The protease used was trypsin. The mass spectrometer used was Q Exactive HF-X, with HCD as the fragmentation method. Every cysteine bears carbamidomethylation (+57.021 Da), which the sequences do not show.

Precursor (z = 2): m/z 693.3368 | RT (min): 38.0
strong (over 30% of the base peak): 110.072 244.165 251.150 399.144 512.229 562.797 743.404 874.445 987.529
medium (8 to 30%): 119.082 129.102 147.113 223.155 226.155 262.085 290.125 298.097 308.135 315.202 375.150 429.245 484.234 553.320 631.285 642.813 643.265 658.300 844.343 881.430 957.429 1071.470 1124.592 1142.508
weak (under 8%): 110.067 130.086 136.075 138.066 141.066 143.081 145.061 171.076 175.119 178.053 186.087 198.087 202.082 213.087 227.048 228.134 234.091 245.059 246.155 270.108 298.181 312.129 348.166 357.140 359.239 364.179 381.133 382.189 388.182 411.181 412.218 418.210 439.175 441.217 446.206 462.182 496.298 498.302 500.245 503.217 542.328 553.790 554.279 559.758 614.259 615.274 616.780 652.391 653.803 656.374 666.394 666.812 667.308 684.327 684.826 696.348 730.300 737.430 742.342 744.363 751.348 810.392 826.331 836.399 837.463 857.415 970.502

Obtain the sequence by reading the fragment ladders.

At charge 2+, a precursor m/z of 693.3368 gives a neutral mass of 1384.659 Da.

With water plus a proton (19.018) as the starting point, the y ladder from the C-terminus reads:
y1 147.113: +128.095 = K
y2 244.165: +97.052 = P
y3 315.202: +71.037 = A
y4 429.245: +114.043 = N
y5 542.328: +113.083 = L/I
y6 656.374: +114.046 = N
y7 743.404: +87.030 = S
y8 874.445: +131.041 = M
y9 987.529: +113.084 = L/I
y10 1124.592: +137.063 = H
Subtract the last y ion from the whole peptide (MH+): 261.07 = a gap (could be C(+57.02) + T, or M(+15.99) + N, in either order)

b series, read from the N-terminus, starting from a proton (1.007):
b2 262.085: +261.078 = a gap (could be C(+57.02) + T, or M(+15.99) + N, in either order)
b3 399.144: +137.059 = H
b4 512.229: +113.085 = L/I
b5 643.265: +131.036 = M
b6 730.300: +87.035 = S
b7 844.343: +114.043 = N
b8 957.429: +113.086 = L/I
b9 1071.470: +114.041 = N
b10 1142.508: +71.038 = A
Delta (MH+ - H2O - last b): 225.15 = a gap (could be K + P, in either order)

Combined: {261.078}HLMSNLNAPK. These steps give only the mass of each gap. Any L could be I.

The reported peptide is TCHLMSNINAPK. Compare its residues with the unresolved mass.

Gap 261.078 -> TC[+57.0215] (261.078)
Total: 1384.659 Da calculated, 1384.659 Da from the precursor.

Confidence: secure
Ions assigned:
147.113,y1
244.165,y2
315.202,y3
429.245,y4
542.328,y5
656.374,y6
743.404,y7
874.445,y8
987.529,y9
1124.592,y10
562.797,y10 2+
642.813,y11 2+
262.085,b2
399.144,b3
512.229,b4
643.265,b5
730.300,b6
844.343,b7
957.429,b8
1071.470,b9
1142.508,b10
129.102,y1-H2O
130.086,y1-NH3
226.155,y2-H2O
412.218,y4-NH3
857.415,y8-NH3
970.502,y9-NH3
553.790,y10-H2O 2+
554.279,y10-NH3 2+
381.133,b3-H2O
826.331,b7-H2O
234.091,a2
484.234,a4
615.274,a5
684.327,p-H2O 2+
684.826,p-NH3 2+
186.087,internal NA
202.082,internal SN
223.155,internal HL-CO
228.134,internal NI
251.150,internal HL
298.097,internal CH
382.189,internal HLM
411.181,internal CHL
446.206,internal LMSN
110.072,imm H